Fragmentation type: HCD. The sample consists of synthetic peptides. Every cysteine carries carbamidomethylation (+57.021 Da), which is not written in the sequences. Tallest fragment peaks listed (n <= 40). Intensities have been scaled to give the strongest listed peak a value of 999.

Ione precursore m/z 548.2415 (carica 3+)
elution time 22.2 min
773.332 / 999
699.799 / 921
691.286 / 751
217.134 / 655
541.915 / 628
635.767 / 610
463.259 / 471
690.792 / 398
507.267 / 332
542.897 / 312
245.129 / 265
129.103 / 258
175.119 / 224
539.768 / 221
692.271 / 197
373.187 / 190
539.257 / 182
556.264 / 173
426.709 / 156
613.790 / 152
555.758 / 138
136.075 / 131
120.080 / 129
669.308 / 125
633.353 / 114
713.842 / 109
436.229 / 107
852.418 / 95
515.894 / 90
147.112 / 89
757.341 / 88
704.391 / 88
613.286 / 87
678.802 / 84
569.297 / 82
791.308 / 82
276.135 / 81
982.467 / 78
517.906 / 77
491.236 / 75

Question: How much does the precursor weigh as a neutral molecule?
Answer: The calculation (m/z − 1.00728) × 3 returns 1641.703 Da.

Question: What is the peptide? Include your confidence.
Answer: PFQCEECGKAFNR - high, 99%

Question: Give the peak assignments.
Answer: 120.08 -> immonium F, 175.12 -> y1, 217.13 -> a2, 245.13 -> b2, 276.14 -> int FQ, 373.19 -> b3, 426.71 -> y7^2, 436.23 -> y3, 491.24 -> y8^2, 507.27 -> y4, 515.89 -> y12^3, 555.76 -> y9^2, 556.26 -> y9^2+i, 635.77 -> y10^2, 690.79 -> y11-H2O^2, 691.29 -> y11-NH3^2, 699.80 -> y11^2, 773.33 -> y12^2, 791.31 -> b6, 852.42 -> y7